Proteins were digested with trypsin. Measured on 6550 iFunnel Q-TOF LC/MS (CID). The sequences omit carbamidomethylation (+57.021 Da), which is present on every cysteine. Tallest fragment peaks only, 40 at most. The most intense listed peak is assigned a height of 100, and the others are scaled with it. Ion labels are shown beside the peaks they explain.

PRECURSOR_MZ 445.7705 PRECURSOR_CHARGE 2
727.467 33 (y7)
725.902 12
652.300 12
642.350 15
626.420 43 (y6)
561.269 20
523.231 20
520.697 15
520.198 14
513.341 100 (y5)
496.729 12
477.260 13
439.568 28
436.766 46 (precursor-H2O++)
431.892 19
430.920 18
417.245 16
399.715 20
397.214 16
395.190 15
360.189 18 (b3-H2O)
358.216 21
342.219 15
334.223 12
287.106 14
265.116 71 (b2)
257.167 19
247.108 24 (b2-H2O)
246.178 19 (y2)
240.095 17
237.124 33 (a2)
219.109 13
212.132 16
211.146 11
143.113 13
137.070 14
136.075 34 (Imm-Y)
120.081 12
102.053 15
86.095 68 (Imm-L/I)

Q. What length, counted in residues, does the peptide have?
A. A total of 8 residues.

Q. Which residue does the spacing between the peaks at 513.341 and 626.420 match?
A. The two peaks differ by 113.079; this matches leucine or isoleucine (L/I), residue mass 113.084.

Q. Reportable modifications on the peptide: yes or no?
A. No, none.

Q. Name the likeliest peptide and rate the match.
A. YTIPGIVK, 98%

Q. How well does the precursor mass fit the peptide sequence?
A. Theory gives m/z 445.7709; the error is then -1.0 ppm.

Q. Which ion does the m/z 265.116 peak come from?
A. m/z 265.116 is due to b2, that is, the first 2 residues (YT), charge 1+.